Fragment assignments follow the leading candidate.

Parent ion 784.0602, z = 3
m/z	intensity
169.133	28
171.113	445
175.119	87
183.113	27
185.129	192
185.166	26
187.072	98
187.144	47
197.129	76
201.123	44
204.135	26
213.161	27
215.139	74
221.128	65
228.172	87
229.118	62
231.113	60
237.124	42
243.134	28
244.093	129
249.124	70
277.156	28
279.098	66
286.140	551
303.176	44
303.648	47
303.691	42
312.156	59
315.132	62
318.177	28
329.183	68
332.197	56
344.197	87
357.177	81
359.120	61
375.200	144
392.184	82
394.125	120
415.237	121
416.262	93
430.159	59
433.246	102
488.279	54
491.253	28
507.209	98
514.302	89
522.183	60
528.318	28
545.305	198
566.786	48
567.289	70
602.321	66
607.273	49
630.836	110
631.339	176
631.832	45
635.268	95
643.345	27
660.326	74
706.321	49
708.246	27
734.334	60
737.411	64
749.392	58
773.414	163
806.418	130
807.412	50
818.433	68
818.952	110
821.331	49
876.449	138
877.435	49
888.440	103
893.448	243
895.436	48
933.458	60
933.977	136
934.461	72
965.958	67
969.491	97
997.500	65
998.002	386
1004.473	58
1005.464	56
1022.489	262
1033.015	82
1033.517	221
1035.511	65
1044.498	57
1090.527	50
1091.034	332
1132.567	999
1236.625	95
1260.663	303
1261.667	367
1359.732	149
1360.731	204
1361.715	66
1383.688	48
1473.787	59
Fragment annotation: 171.113 b2 | 175.119 y1 | 244.093 internal DAG | 286.140 b3 | 303.176 y3 | 315.132 internal DAGA | 329.183 a4 | 357.177 b4 | 359.120 internal GADD | 392.184 internal DYL | 394.125 internal DDY | 416.262 y4 | 491.253 internal DYLV | 507.209 internal DDYL | 545.305 y5 | 566.786 y10(2+) | 630.836 y11(2+) | 660.326 y6 | 773.414 y7 | 818.433 y14(2+) | 888.440 y8 | 933.458 y16(2+) | 997.500 y18(2+) | 1033.015 y19(2+) | 1035.511 y9 | 1044.498 b20-17(2+) | 1090.527 y20(2+) | 1132.567 y10 | 1260.663 y11 | 1261.667 y11 isotope | 1359.732 y12 | 1360.731 y12 isotope
Putative peptide: GLDAGADDYLVKPFDLDELGAR - very high
Elemental formula: C104H160N26O36 | Bonds covered: 16 of 21 | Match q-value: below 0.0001 | Residues whose order the peaks leave open: G1-L2, G5-A6, Y9-L10, G20-A21
Likely also present: AIFTLESGFNIGNGK, 2+, precursor 784.41. Ions: 185.129 b2 | 204.135 y2 | 318.177 y3 | 332.197 b3 | 375.200 y4 | 433.246 b4 | 488.279 y5 | 749.392 y7 | 806.418 y8 | 893.448 y9 | 1022.489 y10 | 1236.625 y12 | 1383.688 y13

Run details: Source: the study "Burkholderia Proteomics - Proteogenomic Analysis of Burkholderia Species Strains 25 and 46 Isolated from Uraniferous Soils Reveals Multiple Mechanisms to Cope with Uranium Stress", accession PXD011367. This sample is of Burkholderia sp. H5.7(2011) origin. Sample details: strain: SRS-46; genome: SAMN08567954; material: cells; treatment: untreated (no uranium); dose: 0 µM uranium; time: 1 day; medium: 4 M medium with 0.04% yeast extract. Cleavage enzyme: trypsin. Measured on Q Exactive.